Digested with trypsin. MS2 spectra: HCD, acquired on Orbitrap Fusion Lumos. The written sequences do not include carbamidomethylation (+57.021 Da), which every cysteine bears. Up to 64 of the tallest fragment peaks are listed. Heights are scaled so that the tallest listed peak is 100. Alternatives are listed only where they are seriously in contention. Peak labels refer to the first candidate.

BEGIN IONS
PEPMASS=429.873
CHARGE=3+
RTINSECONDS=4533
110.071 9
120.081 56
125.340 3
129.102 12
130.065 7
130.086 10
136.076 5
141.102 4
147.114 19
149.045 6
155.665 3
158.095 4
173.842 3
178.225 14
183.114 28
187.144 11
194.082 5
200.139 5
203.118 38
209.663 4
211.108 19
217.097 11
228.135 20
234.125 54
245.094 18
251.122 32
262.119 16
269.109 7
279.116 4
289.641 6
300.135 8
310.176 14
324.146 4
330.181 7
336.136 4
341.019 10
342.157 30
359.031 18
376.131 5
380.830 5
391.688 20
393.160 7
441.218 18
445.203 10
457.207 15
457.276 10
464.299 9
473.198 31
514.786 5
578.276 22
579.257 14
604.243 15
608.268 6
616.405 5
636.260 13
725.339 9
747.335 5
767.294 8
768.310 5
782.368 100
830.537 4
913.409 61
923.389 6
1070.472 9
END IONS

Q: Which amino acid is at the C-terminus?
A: Lysine [K].

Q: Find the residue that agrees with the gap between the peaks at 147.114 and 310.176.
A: The two peaks differ by 163.062; this matches tyrosine (Y), residue mass 163.063.

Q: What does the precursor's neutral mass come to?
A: Neutral mass: 1286.597 Da; formula: (m/z − 1.00728) × 3.

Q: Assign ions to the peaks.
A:
  110.071 H immonium
  120.081 F immonium
  129.102 y1-H2O
  130.086 y1-NH3
  136.076 Y immonium
  147.114 y1
  200.139 a2
  211.108 b2-NH3
  228.135 b2
  234.125 internal NF-CO
  251.122 internal FM-CO
  262.119 internal NF
  269.109 internal HM
  279.116 internal FM
  289.641 y4++
  310.176 y2
  336.136 internal FMG
  342.157 internal GFH
  391.688 y6++
  393.160 internal NFM
  441.218 y3
  457.207 y7++
  473.198 internal MGFH
  578.276 y4
  579.257 y9-NH3++
  725.339 y5
  782.368 y6
  913.409 y7

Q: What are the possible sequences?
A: LNFMGFHMYK 99%

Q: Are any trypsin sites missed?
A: Zero.

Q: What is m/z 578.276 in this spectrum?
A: m/z 578.276 is due to y4, that is, the last 4 residues (HMYK), charge 1+.

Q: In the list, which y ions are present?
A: y1, y2, y3, y4, y5, y6 and y7.